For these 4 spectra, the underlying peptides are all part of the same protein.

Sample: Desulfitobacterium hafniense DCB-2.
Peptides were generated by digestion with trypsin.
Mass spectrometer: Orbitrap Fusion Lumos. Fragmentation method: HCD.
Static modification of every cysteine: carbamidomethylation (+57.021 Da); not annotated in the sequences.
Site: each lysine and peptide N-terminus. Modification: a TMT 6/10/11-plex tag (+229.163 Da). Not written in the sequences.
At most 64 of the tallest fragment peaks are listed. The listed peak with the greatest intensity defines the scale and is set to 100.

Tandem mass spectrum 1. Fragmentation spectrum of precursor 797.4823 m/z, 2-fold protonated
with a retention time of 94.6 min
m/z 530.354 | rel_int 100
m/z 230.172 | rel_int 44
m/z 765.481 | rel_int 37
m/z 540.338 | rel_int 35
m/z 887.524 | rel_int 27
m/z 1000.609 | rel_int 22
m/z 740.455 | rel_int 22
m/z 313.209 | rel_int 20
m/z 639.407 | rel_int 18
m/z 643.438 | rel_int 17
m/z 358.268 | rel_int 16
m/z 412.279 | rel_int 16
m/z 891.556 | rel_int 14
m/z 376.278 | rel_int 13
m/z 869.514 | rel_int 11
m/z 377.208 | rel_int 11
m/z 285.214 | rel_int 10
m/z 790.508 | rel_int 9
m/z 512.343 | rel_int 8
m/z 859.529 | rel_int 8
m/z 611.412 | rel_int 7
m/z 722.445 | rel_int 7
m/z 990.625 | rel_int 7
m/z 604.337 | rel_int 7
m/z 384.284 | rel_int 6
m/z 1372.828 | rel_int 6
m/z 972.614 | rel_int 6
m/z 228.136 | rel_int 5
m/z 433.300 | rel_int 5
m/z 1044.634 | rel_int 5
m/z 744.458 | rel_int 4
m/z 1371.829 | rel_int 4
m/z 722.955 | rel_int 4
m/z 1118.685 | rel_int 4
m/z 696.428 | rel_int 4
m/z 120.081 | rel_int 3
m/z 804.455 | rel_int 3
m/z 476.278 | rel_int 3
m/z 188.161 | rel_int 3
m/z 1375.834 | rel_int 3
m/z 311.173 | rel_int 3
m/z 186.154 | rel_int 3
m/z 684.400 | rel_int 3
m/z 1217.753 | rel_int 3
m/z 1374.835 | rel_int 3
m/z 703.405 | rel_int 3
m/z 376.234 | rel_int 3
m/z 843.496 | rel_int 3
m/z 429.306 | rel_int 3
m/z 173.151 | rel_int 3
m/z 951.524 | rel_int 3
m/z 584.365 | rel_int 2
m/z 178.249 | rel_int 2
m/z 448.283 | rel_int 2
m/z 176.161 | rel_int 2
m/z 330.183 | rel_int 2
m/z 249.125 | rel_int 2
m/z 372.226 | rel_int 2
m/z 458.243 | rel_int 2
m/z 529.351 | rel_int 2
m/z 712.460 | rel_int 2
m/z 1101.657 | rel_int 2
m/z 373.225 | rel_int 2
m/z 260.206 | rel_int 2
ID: M[Oxidation]VQVTFLPGK (prob. 99%)
Explained peaks: 376.278 = y1, 433.300 = y2, 530.354 = y3, 643.438 = y4, 790.508 = y5, 891.556 = y6, 990.625 = y7, 1118.685 = y8, 1217.753 = y9, 377.208 = b1, 476.278 = b2, 604.337 = b3, 703.405 = b4, 804.455 = b5, 951.524 = b6, 358.268 = y1-H2O, 512.343 = y3-H2O, 972.614 = y7-H2O, 1101.657 = y8-NH3, 412.279 = b2-CH4SO, 540.338 = b3-CH4SO, 639.407 = b4-CH4SO, 740.455 = b5-CH4SO, 887.524 = b6-CH4SO, 1000.609 = b7-CH4SO, 448.283 = a2, 765.481 = prec-CH4SO 2+, 120.081 = imm. F, 230.172 = cleaved tag

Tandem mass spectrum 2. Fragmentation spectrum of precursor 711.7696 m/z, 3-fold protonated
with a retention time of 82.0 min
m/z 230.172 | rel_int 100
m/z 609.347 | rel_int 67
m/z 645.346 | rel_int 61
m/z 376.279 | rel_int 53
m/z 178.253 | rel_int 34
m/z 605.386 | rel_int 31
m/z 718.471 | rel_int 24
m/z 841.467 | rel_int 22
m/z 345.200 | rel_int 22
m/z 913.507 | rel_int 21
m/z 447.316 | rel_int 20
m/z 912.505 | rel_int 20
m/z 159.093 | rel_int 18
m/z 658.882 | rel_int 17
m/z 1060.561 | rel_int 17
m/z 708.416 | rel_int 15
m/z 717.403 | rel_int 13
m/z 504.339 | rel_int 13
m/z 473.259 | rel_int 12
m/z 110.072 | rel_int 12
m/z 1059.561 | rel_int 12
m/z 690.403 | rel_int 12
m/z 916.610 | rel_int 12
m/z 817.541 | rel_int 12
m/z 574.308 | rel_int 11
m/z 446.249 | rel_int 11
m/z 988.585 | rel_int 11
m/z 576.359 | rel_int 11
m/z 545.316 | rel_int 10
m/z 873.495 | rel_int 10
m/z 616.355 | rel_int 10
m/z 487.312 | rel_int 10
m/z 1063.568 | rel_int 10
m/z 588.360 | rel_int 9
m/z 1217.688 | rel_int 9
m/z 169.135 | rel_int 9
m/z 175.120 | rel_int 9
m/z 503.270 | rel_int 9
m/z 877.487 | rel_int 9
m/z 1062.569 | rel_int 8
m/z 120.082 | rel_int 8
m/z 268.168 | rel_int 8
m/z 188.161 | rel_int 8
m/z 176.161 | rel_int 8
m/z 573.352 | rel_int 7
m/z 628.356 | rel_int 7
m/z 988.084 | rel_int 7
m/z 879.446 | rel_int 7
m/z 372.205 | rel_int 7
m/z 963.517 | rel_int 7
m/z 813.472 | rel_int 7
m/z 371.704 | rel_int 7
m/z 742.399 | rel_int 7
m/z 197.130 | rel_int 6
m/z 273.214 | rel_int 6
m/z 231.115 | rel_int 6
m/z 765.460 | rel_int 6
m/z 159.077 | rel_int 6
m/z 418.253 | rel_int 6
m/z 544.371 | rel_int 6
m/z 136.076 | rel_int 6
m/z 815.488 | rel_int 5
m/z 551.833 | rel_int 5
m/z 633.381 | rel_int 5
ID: DTGLKEDVVLTQK (prob. 99%)
Explained peaks: 376.279 = y1, 504.339 = y2, 605.386 = y3, 718.471 = y4, 817.541 = y5, 916.610 = y6, 345.200 = b1, 446.249 = b2, 503.270 = b3, 616.355 = b4, 487.312 = b5 2+, 551.833 = b6 2+, 1217.688 = b7, 609.347 = b7 2+, 658.882 = b8 2+, 708.416 = b9 2+, 815.488 = b11 2+, 588.360 = y3-NH3, 418.253 = a2, 230.172 = cleaved tag

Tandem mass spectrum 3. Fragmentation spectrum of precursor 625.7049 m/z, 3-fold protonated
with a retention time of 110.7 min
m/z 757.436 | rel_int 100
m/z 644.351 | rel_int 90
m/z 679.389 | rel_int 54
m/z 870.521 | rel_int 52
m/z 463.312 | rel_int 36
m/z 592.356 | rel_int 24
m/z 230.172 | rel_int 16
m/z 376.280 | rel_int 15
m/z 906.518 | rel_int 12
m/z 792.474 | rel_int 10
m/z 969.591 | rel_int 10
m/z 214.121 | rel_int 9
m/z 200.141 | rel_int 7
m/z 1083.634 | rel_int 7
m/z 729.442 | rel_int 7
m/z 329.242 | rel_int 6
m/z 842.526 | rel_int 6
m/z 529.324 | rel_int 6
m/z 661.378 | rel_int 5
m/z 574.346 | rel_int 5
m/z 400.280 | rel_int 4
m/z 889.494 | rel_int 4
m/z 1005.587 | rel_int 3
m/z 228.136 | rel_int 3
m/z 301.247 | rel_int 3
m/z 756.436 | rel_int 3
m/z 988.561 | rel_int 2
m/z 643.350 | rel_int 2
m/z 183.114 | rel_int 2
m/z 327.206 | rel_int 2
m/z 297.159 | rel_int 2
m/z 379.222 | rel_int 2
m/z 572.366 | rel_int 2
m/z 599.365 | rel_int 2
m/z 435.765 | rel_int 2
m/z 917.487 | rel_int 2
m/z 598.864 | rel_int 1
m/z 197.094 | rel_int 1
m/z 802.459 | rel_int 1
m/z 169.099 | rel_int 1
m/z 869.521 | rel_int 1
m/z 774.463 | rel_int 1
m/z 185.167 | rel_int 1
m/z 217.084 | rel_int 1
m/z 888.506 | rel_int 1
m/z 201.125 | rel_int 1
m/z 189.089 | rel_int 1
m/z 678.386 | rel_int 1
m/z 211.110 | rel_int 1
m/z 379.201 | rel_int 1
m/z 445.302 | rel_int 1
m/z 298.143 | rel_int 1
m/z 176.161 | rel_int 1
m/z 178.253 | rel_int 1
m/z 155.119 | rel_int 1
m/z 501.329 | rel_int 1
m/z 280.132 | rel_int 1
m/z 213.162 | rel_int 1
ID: VAEDLIVNLSESK (prob. 99%)
Explained peaks: 376.280 = y1, 463.312 = y2, 592.356 = y3, 679.389 = y4, 792.474 = y5, 906.518 = y6, 1005.587 = y7, 329.242 = b1, 400.280 = b2, 529.324 = b3, 644.351 = b4, 757.436 = b5, 870.521 = b6, 969.591 = b7, 1083.634 = b8, 445.302 = y2-H2O, 574.346 = y3-H2O, 661.378 = y4-H2O, 774.463 = y5-H2O, 888.506 = y6-H2O, 889.494 = y6-NH3, 988.561 = y7-NH3, 301.247 = a1, 501.329 = a3, 729.442 = a5, 842.526 = a6, 183.114 = int. LS-H2O, 185.167 = int. IV-CO, 189.089 = int. SE-CO, 200.141 = int. NL-CO, 201.125 = int. LS, 213.162 = int. IV, 214.121 = int. VN, 217.084 = int. SE, 228.136 = int. NL, 327.206 = int. IVN, 230.172 = cleaved tag

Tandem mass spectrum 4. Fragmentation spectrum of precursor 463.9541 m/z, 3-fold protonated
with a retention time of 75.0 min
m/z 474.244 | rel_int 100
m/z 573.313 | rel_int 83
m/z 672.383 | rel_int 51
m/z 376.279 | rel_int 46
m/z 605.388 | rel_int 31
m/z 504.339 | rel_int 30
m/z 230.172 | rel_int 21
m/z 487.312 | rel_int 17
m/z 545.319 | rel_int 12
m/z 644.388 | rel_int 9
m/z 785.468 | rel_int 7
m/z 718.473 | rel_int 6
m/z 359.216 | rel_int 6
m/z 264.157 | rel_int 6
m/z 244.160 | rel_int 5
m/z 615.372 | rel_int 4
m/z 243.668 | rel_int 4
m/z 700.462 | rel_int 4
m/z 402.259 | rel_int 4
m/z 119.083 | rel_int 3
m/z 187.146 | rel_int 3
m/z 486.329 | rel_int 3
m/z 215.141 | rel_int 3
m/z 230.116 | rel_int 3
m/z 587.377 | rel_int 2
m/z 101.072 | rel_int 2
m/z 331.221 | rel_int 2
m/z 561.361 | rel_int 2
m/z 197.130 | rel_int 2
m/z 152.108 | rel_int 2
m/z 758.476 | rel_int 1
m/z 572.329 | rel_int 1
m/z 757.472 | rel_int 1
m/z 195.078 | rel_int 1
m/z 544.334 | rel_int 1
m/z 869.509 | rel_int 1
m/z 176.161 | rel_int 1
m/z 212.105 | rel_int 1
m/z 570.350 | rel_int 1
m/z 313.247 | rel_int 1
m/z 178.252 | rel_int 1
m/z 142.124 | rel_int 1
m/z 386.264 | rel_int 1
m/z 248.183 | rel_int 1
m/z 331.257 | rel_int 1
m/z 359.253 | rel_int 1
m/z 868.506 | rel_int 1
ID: EDVVLTQK (prob. 99%)
Explained peaks: 376.279 = y1, 504.339 = y2, 605.388 = y3, 718.473 = y4, 359.216 = b1, 474.244 = b2, 573.313 = b3, 672.383 = b4, 785.468 = b5, 359.253 = y1-NH3, 486.329 = y2-H2O, 487.312 = y2-NH3, 244.160 = y2-NH3 2+, 587.377 = y3-H2O, 700.462 = y4-H2O, 868.506 = b6-H2O, 331.221 = a1, 545.319 = a3, 644.388 = a4, 757.472 = a5, 187.146 = int. LT-CO, 197.130 = int. LT-H2O, 212.105 = int. TQ-H2O, 215.141 = int. LT, 230.116 = int. TQ, 101.072 = imm. Q, 230.172 = cleaved tag

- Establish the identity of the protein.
  Ferredoxin (Dhaf_3310, B8G2H8).

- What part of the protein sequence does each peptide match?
  MVQVTFLPGK (1-10), VAEDLIVNLSESK (81-93), DTGLKEDVVLTQK (480-492), EDVVLTQK (485-492).

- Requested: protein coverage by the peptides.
  36/608 residues (6%).